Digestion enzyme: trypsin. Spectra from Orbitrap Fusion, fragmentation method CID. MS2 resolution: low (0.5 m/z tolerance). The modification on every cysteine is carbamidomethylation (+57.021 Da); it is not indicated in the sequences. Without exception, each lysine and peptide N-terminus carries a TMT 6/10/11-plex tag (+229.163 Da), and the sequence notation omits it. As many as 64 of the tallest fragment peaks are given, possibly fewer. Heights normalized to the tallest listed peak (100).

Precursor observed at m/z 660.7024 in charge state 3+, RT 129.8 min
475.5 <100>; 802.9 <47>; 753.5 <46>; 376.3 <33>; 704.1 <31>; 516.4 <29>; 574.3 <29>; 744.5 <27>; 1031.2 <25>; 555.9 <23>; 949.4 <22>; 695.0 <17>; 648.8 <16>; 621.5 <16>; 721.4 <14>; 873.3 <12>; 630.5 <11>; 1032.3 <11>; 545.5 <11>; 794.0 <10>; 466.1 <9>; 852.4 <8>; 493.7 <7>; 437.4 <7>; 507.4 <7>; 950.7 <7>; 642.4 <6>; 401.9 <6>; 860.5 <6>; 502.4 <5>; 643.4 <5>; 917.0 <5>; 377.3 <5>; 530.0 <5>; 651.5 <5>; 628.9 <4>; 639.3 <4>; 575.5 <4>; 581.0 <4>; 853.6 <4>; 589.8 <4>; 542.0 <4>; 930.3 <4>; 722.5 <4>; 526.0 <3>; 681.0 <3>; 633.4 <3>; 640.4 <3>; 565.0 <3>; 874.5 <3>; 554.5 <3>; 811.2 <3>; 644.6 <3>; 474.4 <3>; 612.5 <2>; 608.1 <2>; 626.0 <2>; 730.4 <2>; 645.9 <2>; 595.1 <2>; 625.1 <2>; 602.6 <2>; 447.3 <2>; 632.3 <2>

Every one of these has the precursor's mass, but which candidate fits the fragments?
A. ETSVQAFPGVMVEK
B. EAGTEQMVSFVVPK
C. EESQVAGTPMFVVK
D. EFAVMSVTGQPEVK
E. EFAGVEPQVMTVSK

Choose C, EESQVAGTPMFVVK.

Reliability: near certain
Ion assignments:
376.3  y1
574.3  y3
721.4  y4
852.4  y5
949.4  y6
554.5  y8 2+
589.8  y9 2+
639.3  y10 2+
873.3  b6
930.3  b7
466.1  b7 2+
1031.2  b8
516.4  b8 2+
704.1  b11 2+
753.5  b12 2+
802.9  b13 2+
545.5  y8-H2O 2+
555.9  b9-H2O 2+
744.5  b12-H2O 2+
794.0  b13-H2O 2+
475.5  y2 or y6 2+
630.5  b10 2+ or y10-H2O 2+
695.0  b11-H2O 2+ or y11-NH3 2+
377.3  y1 M+1
575.5  y3 M+1
722.5  y4 M+1
853.6  y5 M+1
874.5  b6 M+1
1032.3  b8 M+1